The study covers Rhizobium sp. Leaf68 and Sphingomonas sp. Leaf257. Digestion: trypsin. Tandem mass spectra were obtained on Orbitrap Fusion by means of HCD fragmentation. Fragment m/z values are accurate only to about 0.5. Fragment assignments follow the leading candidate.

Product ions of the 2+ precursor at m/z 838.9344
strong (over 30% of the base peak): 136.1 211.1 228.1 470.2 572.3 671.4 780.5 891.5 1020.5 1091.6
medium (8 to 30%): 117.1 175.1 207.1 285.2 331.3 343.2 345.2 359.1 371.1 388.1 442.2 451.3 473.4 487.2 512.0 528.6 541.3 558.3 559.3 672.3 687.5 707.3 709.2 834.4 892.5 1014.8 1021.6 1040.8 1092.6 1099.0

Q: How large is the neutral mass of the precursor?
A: That works out to 1675.854 Da: (m/z − 1.00728) × 2.

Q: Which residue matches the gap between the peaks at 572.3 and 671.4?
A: It works out to 99.1, which fits valine (V) (residue mass 99.1).

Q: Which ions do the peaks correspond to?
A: 175.1 [y1], 345.2 [y3], 473.4 [y4], 572.3 [y5], 671.4 [y6], 834.4 [y7], 891.5 [y8], 1020.5 [y9], 1091.6 [y10], 228.1 [b2], 285.2 [b3], 487.2 [b5], 780.5 [y15-H2O++], 211.1 [b2-NH3], 470.2 [b5-NH3], 558.3 [a6], 136.1 [imm. Y], 672.3 [y6 isotope], 892.5 [y8 isotope], 1021.6 [y9 isotope], 1092.6 [y10 isotope]

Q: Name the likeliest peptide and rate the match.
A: VQGSDVAEGYVVQGLR
Assignment confidence: 99%